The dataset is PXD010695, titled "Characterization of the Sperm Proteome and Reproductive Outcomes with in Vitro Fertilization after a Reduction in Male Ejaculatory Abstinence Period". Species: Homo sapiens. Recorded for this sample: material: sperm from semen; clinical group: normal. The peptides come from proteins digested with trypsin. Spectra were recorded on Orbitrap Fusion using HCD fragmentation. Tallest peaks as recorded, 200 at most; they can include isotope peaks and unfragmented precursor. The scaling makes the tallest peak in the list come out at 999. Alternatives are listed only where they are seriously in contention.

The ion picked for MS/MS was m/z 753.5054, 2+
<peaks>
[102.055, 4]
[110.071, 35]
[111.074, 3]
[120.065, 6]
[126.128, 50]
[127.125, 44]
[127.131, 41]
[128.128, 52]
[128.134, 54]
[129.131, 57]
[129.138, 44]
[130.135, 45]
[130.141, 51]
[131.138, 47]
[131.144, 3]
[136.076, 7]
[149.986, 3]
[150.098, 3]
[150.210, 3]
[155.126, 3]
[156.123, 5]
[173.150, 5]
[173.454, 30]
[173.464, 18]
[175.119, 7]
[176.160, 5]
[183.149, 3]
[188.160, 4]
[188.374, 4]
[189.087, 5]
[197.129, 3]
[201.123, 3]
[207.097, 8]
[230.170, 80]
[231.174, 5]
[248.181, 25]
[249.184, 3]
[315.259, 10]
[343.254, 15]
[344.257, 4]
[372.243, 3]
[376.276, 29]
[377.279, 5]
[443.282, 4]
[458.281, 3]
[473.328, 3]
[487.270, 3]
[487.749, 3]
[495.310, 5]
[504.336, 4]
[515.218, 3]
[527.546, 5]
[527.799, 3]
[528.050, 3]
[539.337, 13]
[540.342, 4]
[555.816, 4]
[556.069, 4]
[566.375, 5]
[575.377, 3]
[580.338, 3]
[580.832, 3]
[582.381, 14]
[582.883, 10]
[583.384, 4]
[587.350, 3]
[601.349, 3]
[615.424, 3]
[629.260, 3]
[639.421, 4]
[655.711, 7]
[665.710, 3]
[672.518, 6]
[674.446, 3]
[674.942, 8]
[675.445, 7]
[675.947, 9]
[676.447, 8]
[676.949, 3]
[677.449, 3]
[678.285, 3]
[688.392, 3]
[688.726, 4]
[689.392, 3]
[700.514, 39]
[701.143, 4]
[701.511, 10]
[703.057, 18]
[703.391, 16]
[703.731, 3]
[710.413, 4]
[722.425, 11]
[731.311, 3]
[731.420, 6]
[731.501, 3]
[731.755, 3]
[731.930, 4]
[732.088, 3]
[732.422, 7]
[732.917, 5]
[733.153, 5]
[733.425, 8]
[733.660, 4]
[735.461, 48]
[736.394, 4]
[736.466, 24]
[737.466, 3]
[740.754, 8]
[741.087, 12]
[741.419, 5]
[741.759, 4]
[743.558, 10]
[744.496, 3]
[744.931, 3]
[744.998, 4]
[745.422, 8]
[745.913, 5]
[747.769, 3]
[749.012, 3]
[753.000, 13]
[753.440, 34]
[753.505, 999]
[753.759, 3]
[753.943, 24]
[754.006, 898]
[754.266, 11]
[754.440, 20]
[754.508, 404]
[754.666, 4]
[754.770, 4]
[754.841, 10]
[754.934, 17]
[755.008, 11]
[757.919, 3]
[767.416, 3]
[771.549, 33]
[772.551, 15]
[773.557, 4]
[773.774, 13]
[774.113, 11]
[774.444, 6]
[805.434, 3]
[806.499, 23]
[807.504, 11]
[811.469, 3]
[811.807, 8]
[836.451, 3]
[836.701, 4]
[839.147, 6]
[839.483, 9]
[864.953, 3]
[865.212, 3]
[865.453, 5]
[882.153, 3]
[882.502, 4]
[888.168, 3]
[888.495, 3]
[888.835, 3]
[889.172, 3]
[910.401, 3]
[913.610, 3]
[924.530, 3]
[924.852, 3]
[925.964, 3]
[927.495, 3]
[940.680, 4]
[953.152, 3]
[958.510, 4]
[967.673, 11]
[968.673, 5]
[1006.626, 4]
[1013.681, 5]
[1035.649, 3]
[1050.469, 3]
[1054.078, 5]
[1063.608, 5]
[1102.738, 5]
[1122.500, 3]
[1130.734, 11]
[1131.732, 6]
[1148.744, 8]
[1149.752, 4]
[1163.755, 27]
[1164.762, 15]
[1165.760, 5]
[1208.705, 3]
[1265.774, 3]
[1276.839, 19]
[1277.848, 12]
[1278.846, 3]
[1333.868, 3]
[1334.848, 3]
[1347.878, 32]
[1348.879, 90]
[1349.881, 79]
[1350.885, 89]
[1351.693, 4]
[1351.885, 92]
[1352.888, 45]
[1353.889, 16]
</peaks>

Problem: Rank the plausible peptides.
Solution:
  [TMT6plex]-IK[TMT6plex]APVYK[TMT6plex], 0.85

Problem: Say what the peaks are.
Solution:
- 376.28: y_1
- 539.34: y_2
- 735.46: y_4
- 806.50: y_5
- 1163.76: y_6
- 582.38: y_6^2
- 343.25: b_1
- 700.51: b_2
- 771.55: b_3
- 967.67: b_5
- 1130.73: b_6
- 315.26: a_1
- 672.52: a_2
- 743.56: a_3
- 1102.74: a_6
- 744.50: precursor-H2O^2
- 745.00: precursor-NH3^2
- 753.51: precursor^2
- 136.08: imm. Y
- 230.17: tag ion
- 126.13: reporter ion
- 127.13: reporter ion
- 127.13: reporter ion
- 128.13: reporter ion
- 128.13: reporter ion
- 129.13: reporter ion
- 129.14: reporter ion
- 130.14: reporter ion
- 130.14: reporter ion
- 131.14: reporter ion
- 131.14: reporter ion
- 231.17: tag ion isotope
- 344.26: b_1 isotope
- 377.28: y_1 isotope
- 540.34: y_2 isotope
- 582.88: y_6^2 isotope
- 583.38: y_6^2 2nd isotope
- 701.51: b_2 isotope
- 736.47: y_4 isotope
- 737.47: y_4 2nd isotope
- 754.01: precursor^2 isotope
- 754.51: precursor^2 2nd isotope
- 772.55: b_3 isotope
- 773.56: b_3 2nd isotope
- 807.50: y_5 isotope
- 968.67: b_5 isotope
- 1131.73: b_6 isotope
- 1164.76: y_6 isotope
- 1165.76: y_6 2nd isotope